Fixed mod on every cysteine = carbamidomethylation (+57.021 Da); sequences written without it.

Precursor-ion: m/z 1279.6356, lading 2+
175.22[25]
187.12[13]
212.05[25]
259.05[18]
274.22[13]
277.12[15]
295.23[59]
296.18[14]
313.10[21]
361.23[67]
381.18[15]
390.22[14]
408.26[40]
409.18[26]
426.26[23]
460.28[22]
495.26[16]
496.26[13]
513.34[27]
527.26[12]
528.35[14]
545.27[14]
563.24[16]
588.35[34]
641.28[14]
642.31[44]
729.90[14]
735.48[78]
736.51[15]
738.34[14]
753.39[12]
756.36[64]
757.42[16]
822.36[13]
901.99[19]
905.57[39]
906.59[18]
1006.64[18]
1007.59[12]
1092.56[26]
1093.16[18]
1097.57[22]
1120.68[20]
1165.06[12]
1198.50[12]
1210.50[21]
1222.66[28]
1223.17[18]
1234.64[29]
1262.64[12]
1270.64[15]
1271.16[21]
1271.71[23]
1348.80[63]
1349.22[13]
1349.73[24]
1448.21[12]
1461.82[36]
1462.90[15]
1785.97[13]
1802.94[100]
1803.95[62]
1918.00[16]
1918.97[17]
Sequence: NPTLSQDPEDINNNTGIFQVSVR - 0.99
Modifications: none
Molecular formula: C108H172N32O40
Theoretical neutral mass: 2557.2409 Da
Precursor mass error: +6.2 ppm
Intensity explained: 72%
Cleavages seen: 19 of 22
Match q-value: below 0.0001
Organism: Nitrosopumilus maritimus
Precursor neutral mass: 2557.257 Da
Residues whose order the peaks leave open: P8-D10, G16-I17
Ion assignments: 175.22 = y1, 212.05 = b2, 274.22 = y2, 295.23 = b3-H2O, 313.10 = b3, 361.23 = y3, 408.26 = b4-H2O, 426.26 = b4, 460.28 = y4, 495.26 = b5-H2O, 513.34 = b5, 588.35 = y5, 641.28 = b6, 735.48 = y6, 736.51 = y6 M+1, 738.34 = b7-H2O, 756.36 = b7, 757.42 = b7 M+1, 901.99 = y16++, 905.57 = y8, 906.59 = y8 M+1, 1006.64 = y9, 1007.59 = y9 M+1, 1097.57 = b10, 1120.68 = y10, 1165.06 = y21-H2O++, 1210.50 = b11, 1222.66 = y22++, 1234.64 = y11, 1270.64 = parent-H2O++, 1348.80 = y12, 1461.82 = y13, 1462.90 = y13 M+1, 1785.97 = y16-NH3, 1802.94 = y16, 1803.95 = y16 M+1, 1918.00 = y17, 1918.97 = y17 M+1

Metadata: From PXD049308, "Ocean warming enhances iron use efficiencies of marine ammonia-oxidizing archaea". The sample comes from Nitrosopumilus maritimus SCM1. Experimental condition: strain: SCM1; material: whole cells; medium: trace metal clean medium with 1 mM ammonia. Proteins were digested with trypsin. Acquisition was done on Orbitrap Fusion. The fragment scans are low resolution (about ±0.5 m/z).